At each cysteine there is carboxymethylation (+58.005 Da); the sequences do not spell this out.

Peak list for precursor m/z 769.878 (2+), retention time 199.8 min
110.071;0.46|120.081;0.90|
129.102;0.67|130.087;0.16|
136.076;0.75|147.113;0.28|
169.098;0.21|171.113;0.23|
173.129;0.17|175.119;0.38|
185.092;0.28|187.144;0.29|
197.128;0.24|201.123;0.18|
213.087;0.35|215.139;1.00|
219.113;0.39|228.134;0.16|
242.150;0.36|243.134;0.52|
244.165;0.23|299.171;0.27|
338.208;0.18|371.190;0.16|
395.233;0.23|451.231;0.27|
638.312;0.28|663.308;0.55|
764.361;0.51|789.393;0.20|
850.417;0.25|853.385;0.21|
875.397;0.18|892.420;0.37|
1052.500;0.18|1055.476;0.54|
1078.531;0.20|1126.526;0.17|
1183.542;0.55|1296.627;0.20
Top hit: EILGAYQTPDFER, confident
Mods: none
Intensity explained: 62%
Cleavages seen: 9 of 12
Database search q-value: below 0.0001
Order not fixed by the main ion series: E1-I2, P9-D10, F11-E12
Peaks accounted for: 120.081 [Imm-F]; 136.076 [Imm-Y]; 171.113 [internal LG]; 175.119 [y1]; 185.092 [internal PD-CO]; 213.087 [internal PD]; 215.139 [a2]; 242.150 [internal LGA]; 243.134 [b2]; 338.208 [b3-H2O]; 395.233 [b4-H2O]; 451.231 [y3]; 663.308 [y5]; 764.361 [y6]; 875.397 [y7-NH3]; 892.420 [y7]; 1055.476 [y8]; 1126.526 [y9]; 1183.542 [y10]; 1296.627 [y11]

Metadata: Organisms in this study: Callithrix jacchus and Mus musculus. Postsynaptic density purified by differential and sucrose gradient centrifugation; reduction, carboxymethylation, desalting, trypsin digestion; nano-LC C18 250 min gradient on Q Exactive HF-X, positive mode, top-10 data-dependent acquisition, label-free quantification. Experimental condition: health: normal; time: adult; extract: postsynaptic density fraction. Peptides were produced with trypsin as the protease. These are HCD spectra acquired on Q Exactive HF-X.